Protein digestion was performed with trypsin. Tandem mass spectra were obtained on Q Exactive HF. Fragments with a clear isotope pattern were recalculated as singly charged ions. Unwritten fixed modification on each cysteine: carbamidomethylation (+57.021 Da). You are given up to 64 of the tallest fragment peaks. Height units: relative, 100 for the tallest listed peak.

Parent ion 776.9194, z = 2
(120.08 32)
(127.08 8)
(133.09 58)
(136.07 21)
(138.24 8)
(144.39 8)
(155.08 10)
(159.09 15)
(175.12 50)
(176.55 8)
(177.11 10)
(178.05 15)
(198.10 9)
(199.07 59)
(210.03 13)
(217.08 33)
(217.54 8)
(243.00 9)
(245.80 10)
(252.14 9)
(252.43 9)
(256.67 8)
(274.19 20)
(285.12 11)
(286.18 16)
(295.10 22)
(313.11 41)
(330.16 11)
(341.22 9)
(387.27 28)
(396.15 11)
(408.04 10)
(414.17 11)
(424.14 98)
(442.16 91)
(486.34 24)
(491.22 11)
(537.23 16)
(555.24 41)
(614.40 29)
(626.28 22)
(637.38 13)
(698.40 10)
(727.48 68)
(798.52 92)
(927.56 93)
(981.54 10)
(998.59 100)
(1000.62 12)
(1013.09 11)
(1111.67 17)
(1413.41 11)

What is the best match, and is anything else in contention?
(pyro)-QNSELAEALQVLVR [0.99]

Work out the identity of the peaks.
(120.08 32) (?)
(127.08 8) (?)
(133.09 58) (?)
(136.07 21) (?)
(138.24 8) (?)
(144.39 8) (?)
(155.08 10) (?)
(159.09 15) (?)
(175.12 50) (y1)
(176.55 8) (?)
(177.11 10) (?)
(178.05 15) (?)
(198.10 9) (?)
(199.07 59) (internal-SE-18)
(210.03 13) (?)
(217.08 33) (internal-SE)
(217.54 8) (?)
(243.00 9) (?)
(245.80 10) (?)
(252.14 9) (?)
(252.43 9) (?)
(256.67 8) (?)
(274.19 20) (y2)
(285.12 11) (a3)
(286.18 16) (?)
(295.10 22) (b3-18)
(313.11 41) (b3)
(330.16 11) (internal-SEL)
(341.22 9) (internal-LQV)
(387.27 28) (y3)
(396.15 11) (?)
(408.04 10) (?)
(414.17 11) (?)
(424.14 98) (b4-18)
(442.16 91) (b4)
(486.34 24) (y4)
(491.22 11) (?)
(537.23 16) (b5-18)
(555.24 41) (b5)
(614.40 29) (y5)
(626.28 22) (b6)
(637.38 13) (?)
(698.40 10) (?)
(727.48 68) (y6)
(798.52 92) (y7)
(927.56 93) (y8)
(981.54 10) (?)
(998.59 100) (y9)
(1000.62 12) (?)
(1013.09 11) (?)
(1111.67 17) (y10)
(1413.41 11) (?)

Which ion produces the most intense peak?
The peak at m/z 998.59 is y9: the last 9 residues (AEALQVLVR), charge 1+.